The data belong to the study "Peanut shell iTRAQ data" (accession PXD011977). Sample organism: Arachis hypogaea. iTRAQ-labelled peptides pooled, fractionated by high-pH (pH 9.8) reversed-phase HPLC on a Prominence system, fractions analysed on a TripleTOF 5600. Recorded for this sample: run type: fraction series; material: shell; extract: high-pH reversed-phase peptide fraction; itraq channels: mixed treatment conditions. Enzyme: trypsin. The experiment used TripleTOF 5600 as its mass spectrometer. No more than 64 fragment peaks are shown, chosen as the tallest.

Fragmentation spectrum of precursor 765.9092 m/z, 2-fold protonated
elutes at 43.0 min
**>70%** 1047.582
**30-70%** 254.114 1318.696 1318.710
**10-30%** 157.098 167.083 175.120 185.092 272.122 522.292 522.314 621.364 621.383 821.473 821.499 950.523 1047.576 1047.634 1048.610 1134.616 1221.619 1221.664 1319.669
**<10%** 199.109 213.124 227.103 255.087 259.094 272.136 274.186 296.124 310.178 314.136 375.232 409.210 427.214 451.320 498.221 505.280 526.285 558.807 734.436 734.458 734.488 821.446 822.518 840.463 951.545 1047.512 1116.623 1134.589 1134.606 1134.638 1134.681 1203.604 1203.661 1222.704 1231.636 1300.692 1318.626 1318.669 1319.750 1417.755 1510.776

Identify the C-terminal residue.
The residue is arginine (R).

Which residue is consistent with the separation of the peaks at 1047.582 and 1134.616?
It works out to 87.034, which fits serine (S) (residue mass 87.032).

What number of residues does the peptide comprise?
Residue count: 14.

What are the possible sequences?
1. (ac)-AVPSSPESLVFTVR | 0.99

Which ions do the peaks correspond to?
175.120 y1, 274.186 y2, 375.232 y3, 522.314 y4, 621.364 y5, 734.458 y6, 821.499 y7, 950.523 y8, 1047.582 y9, 1134.616 y10, 1221.664 y11, 1318.696 y12, 1417.755 y13, 213.124 b2, 310.178 b3, 505.280 y4-NH3, 1116.623 y10-H2O, 558.807 y10-H2O++, 1203.661 y11-H2O, 1300.692 y12-H2O, 157.098 PS-CO internal, 167.083 PS-H2O internal, 185.092 PS internal, 199.109 PE-CO internal, 227.103 PE internal, 254.114 PSS-H2O internal, 272.122 PSS internal, 296.124 SPE-H2O internal, 314.136 SPE internal, 498.221 PSSPE internal, 526.285 PESLV internal

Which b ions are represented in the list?
b2 and b3.